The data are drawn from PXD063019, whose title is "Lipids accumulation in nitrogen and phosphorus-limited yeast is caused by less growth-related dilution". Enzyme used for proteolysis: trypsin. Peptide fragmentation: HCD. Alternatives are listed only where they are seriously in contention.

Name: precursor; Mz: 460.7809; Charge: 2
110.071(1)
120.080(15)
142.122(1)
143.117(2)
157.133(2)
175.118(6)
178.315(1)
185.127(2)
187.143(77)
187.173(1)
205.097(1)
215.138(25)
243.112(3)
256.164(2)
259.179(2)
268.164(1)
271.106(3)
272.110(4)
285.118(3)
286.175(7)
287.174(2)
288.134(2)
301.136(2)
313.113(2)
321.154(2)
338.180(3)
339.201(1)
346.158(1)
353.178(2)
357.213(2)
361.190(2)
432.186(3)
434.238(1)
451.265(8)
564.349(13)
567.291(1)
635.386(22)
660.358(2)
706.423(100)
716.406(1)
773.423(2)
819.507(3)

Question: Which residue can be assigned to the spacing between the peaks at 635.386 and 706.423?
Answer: The gap is 71.037, which matches alanine (A), residue mass 71.037.

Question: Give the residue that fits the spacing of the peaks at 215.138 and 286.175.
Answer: The spacing of 71.037 matches alanine (A), whose residue mass is 71.037.

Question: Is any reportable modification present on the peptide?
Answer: Nope.

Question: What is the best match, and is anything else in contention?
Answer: TLAALLYR
Confidence: near certain

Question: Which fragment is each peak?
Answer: int. LA-CO = 157.133, y1 = 175.118, int. LA = 185.127, a2 = 187.143, b2 = 215.138, int. LAA = 256.164, b3-H2O = 268.164, b3 = 286.175, y2-NH3 = 321.154, y2 = 338.180, b4-H2O = 339.201, b4 = 357.213, y3-NH3 = 434.238, y3 = 451.265, y4 = 564.349, y5 = 635.386, y6 = 706.423, y7 = 819.507

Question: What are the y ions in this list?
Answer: y1, y2, y3, y4, y5, y6 and y7.

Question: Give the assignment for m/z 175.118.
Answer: mz=175.118; ion=y1; description=the last residue (R), charge 1+

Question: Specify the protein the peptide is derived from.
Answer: Ribosome 60S biogenesis N-terminal-domain containing protein (FGENESH: predicted gene_10.291, A0A0K3CKV2, Rhodotorula toruloides), residues 1155 to 1162 (shared; other genes: 1).